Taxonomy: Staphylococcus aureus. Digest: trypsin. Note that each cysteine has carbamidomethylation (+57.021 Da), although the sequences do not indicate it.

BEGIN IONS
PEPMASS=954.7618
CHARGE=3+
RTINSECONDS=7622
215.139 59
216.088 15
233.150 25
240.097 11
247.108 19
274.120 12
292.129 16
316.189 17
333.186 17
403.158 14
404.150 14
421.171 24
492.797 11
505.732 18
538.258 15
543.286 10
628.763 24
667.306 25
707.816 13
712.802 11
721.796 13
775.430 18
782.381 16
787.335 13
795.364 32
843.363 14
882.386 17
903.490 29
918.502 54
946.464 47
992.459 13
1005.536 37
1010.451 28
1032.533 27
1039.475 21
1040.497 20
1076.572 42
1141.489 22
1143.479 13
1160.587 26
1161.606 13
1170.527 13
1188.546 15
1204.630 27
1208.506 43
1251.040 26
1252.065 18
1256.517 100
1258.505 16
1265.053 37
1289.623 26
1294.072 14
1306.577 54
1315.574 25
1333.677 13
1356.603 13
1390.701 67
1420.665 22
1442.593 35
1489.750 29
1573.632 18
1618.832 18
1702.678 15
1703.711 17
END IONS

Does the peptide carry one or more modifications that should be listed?
No, nothing to report.

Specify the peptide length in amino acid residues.
25 residues long.

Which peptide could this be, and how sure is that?
  IGETHEGASQMDWMEQEQDRGITIT, probability 0.99

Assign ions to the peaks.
{"b12": 1256.517, "y2-18": 215.139, "b23-18^2": 1306.577, "b21^2": 1208.506, "b22^2": 1265.053, "b13": 1442.593, "b8": 795.364, "y8": 903.490, "b10": 1010.451, "y9": 1032.533, "y11": 1289.623, "y10": 1160.587, "b23^2": 1315.574, "b6": 667.306, "y2": 233.150, "b12^2": 628.763, "b11": 1141.489, "y12": 1420.665, "b10^2": 505.732, "b14": 1573.632, "y7": 775.430, "b9": 882.386, "y3-18": 316.189, "b5": 538.258, "b15": 1702.678, "b13^2": 721.796, "b14^2": 787.335, "b10-18": 992.459, "b13-18^2": 712.802}

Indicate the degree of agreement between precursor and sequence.
The error is +1.4 ppm relative to the theoretical m/z of 954.7605.